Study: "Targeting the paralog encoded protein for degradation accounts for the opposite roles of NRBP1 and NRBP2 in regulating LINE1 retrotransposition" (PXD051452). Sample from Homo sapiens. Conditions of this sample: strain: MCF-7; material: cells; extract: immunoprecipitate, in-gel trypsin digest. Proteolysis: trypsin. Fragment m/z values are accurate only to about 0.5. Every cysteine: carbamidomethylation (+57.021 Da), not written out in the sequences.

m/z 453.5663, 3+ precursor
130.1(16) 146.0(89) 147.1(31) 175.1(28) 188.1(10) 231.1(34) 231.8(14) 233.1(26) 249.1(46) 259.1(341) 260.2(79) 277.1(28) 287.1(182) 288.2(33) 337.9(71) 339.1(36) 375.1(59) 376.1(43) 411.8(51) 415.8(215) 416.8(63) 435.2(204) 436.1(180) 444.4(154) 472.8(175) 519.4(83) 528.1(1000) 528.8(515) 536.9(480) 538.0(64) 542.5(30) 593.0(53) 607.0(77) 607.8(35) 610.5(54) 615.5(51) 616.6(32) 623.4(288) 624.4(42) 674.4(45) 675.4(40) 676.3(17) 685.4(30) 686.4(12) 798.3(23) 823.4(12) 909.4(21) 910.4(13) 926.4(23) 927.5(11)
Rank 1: (+26)-IFQGNVHNFEK - 80%
Observed mass: 1357.677 Da
Matched peaks:
m/z 674.4: y(5)
m/z 337.9: y(5)²⁺
m/z 444.4: y(7)²⁺
m/z 472.8: y(8)²⁺
m/z 536.9: y(9)²⁺
m/z 610.5: y(10)²⁺
m/z 287.1: b(2)
m/z 685.4: b(6)
m/z 411.8: b(7)²⁺
m/z 542.5: b(9)²⁺
m/z 607.0: b(10)²⁺
m/z 435.2: y(7)-H2O²⁺
m/z 926.4: y(8)-H2O
m/z 259.1: a(2)
m/z 528.1: y(9)-H2O²⁺ or y(9)-NH3²⁺
m/z 686.4: b(6) M+1
m/z 927.5: y(8)-H2O M+1